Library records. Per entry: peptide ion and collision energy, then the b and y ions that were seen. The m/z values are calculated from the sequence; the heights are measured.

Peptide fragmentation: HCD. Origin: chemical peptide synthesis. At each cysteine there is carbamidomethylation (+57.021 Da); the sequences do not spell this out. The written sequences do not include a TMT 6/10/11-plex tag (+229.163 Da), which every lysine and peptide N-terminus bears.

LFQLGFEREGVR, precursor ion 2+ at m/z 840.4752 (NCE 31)
• 175.119 — 1.00 y1;
• 331.209 — 1.00 y3;
• 343.254 — 0.74 b1;
• 616.353 — 0.52 y5;
• 618.381 — 0.50 b3;
• 490.323 — 0.36 b2;
• 1064.598 — 0.33 b7;
• 460.251 — 0.28 y4;
• 731.465 — 0.24 b4;
• 788.487 — 0.22 b5;
• 1505.831 — 0.21 b11;
• 753.419 — 0.19 b11²⁺;
• 949.485 — 0.16 y8;
• 1349.741 — 0.14 b9;
• 935.555 — 0.11 b6;
• 675.374 — 0.09 b9²⁺;
• 1062.569 — 0.09 y9;
• 1220.699 — 0.09 b8;
• 1190.628 — 0.05 y10

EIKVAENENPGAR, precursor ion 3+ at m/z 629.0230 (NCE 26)
• 686.398 — 1.00 b8²⁺;
• 743.419 — 0.94 b9²⁺;
• 564.855 — 0.74 b6²⁺;
• 514.273 — 0.62 y5;
• 500.334 — 0.61 b5²⁺;
• 175.119 — 0.49 y1;
• 464.815 — 0.49 b4²⁺;
• 855.975 — 0.45 b12²⁺;
• 400.230 — 0.31 y4;
• 415.281 — 0.31 b3²⁺;
• 763.928 — 0.27 y12²⁺;
• 757.359 — 0.26 y7;
• 359.213 — 0.25 b1;
• 957.438 — 0.19 y9;
• 820.456 — 0.18 b11²⁺;
• 621.877 — 0.16 b7²⁺;
• 707.386 — 0.16 y11²⁺;
• 886.401 — 0.15 y8;
• 1056.507 — 0.08 y10;
• 472.297 — 0.07 b2;
• 643.316 — 0.05 y6;
• 246.156 — 0.02 y2;
• 303.178 — 0.02 y3

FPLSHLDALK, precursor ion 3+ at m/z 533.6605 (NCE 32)
• 675.424 — 1.00 y4;
• 674.407 — 0.68 b4;
• 520.292 — 0.60 b7²⁺;
• 406.237 — 0.59 b5²⁺;
• 560.397 — 0.39 y3;
• 788.508 — 0.35 y5;
• 376.276 — 0.27 y1;
• 489.360 — 0.25 y2;
• 555.811 — 0.23 b8²⁺;
• 462.779 — 0.16 b6²⁺;
• 587.375 — 0.15 b3;
• 463.287 — 0.14 y6²⁺;
• 377.239 — 0.11 b1;
• 811.466 — 0.11 b5;
• 611.871 — 0.07 y9²⁺;
• 612.353 — 0.06 b9²⁺;
• 506.803 — 0.03 y7²⁺;
• 474.291 — 0.02 b2;
• 925.567 — 0.01 y6